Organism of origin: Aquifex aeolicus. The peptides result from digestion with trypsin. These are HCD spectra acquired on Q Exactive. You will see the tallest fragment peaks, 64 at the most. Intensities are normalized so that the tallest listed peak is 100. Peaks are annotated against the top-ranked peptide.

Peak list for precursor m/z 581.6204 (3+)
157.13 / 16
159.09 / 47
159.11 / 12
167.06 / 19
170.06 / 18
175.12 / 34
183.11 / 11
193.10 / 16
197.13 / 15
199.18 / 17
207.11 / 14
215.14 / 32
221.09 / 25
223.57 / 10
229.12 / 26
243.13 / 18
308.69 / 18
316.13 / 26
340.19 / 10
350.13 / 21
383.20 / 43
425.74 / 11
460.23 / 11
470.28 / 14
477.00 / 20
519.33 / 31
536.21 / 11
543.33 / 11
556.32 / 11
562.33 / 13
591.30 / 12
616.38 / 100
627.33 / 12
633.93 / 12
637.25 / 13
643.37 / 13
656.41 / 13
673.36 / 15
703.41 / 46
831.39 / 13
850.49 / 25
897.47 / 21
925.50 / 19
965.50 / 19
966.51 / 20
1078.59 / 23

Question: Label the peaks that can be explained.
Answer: imm W = 159.09, a(2)+ = 193.10, internal EL-CO = 215.14, b(2)+ = 221.09, internal LD = 229.12, internal EL = 243.13, y(5)++ = 308.69, internal EW = 316.13, b(3)+ = 350.13, y(7)++ = 425.74, y(4)+ = 519.33, b(4)+ = 536.21, y(5)+ = 616.38, y(6)+ = 703.41, y(7)+ = 850.49, y(8)+ = 965.50, y(9)+ = 1078.59

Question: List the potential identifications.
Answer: YGEWELDFSPPFKK, secure

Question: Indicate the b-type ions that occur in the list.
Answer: b2, b3 and b4.

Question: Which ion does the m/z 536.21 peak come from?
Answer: What appears at m/z 536.21 is b(4)+, namely the first 4 residues (YGEW), charge 1+.

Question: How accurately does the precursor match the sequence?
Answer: The calculated m/z is 581.6190, so the error is +2.4 ppm.

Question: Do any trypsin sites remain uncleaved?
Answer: Yes, 1: after K13.